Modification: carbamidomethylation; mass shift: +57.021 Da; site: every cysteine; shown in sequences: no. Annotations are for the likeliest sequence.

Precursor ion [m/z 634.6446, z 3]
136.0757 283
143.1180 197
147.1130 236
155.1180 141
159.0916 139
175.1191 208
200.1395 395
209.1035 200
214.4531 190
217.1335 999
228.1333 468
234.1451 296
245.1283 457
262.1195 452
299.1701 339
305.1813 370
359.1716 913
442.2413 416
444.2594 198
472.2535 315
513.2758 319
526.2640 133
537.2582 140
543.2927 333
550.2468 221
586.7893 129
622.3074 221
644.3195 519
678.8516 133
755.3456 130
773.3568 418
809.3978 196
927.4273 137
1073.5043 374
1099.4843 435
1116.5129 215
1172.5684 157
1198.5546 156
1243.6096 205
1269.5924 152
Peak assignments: no assignments
Ranking: no reliable match
Measured neutral mass: 1900.912 Da

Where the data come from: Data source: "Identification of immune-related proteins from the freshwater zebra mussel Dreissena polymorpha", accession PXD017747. The origin of the sample is Dreissena polymorpha. The proteins were cleaved with trypsin. The spectra were recorded on Q Exactive HF.